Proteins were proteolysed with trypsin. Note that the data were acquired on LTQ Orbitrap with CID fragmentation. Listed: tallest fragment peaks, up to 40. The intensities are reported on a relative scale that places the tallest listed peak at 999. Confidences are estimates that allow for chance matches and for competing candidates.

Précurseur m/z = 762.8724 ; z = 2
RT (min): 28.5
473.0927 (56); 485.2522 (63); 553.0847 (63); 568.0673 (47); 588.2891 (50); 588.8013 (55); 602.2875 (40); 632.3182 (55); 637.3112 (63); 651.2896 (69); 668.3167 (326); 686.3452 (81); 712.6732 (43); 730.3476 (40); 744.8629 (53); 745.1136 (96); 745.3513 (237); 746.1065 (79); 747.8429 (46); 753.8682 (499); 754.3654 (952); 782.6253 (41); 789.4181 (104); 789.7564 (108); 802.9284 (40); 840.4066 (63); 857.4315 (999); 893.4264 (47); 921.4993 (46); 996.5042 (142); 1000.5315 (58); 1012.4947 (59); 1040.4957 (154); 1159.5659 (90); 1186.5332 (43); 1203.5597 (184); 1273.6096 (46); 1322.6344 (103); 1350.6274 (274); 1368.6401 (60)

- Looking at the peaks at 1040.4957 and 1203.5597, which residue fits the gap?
  gap=163.0640; residue=tyrosine (Y); residue mass=163.0633

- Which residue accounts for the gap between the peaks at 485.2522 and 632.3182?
  The gap is 147.0660, which matches phenylalanine (F), residue mass 147.0684.

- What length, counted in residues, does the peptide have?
  The peptide is 11 residues long.

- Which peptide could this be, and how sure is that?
  FSNYRPQFYFR - 99%

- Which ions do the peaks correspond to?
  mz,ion
485.25,y3+
588.80,y8++
602.29,b9++
632.32,y4+
637.31,y9-NH3++
651.29,b5-NH3+
668.32,b5+
753.87,precursor-H2O++
754.37,precursor-NH3++
840.41,y6-NH3+
857.43,y6+
893.43,b7+
996.50,y7-NH3+
1012.49,a8+
1040.50,b8+
1159.57,y8-NH3+
1186.53,b9-NH3+
1203.56,b9+
1273.61,y9-NH3+
1322.63,a10+
1350.63,b10+

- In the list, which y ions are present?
  y3, y4, y6 and y8.

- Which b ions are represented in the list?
  b5, b7, b8, b9 and b10.

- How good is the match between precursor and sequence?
  By calculation the m/z is 762.8728, which means an error of -0.5 ppm.

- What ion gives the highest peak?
  At m/z 857.4315 the ion is y6+, which denotes the last 6 residues (PQFYFR), charge 1+.